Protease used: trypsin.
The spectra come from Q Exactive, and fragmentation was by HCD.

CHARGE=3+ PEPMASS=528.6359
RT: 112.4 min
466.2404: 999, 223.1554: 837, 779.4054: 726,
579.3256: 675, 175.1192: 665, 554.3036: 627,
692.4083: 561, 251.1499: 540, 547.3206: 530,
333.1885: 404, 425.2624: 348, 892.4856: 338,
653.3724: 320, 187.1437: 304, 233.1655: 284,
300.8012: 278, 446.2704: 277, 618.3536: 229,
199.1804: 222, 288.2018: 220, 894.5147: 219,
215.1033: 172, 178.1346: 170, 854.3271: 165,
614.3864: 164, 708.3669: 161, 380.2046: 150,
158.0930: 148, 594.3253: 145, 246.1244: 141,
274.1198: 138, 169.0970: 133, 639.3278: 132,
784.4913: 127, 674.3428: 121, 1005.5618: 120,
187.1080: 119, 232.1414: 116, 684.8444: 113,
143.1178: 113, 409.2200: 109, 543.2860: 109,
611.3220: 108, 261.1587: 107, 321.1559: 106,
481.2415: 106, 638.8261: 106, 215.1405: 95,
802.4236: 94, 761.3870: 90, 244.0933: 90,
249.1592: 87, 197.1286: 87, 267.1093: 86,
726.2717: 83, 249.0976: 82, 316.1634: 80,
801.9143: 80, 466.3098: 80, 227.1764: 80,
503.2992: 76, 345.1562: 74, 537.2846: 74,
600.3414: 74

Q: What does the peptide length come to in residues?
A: 14 residues long.

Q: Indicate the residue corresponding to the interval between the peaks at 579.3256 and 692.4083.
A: They sit 113.0827 apart, and that matches leucine or isoleucine (L/I) (residue mass 113.0841).

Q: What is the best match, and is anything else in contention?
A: {"TLEHINAILLGAYR": 0.99}

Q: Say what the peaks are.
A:
| m/z | ion |
|---|---|
| 466.24 | y4 |
| 779.41 | b7 |
| 579.33 | y5 |
| 175.12 | y1 |
| 692.41 | y6 |
| 892.49 | b8 |
| 187.14 | a2 |
| 708.37 | b6 |
| 158.09 | y1-NH3 |
| 594.33 | b5 |
| 1005.56 | b9 |
| 409.22 | y3 |
| 321.16 | y2-NH3 |
| 481.24 | b4 |
| 215.14 | b2 |
| 761.39 | b7-H2O |
| 197.13 | b2-H2O |
Another precursor seems to contribute: HIFLGQGDHTLGALVEHLR (4+, m/z 529.04): b2 251.15, y2 288.20, y3 425.26, y4 554.30, y5 653.37, y8 894.51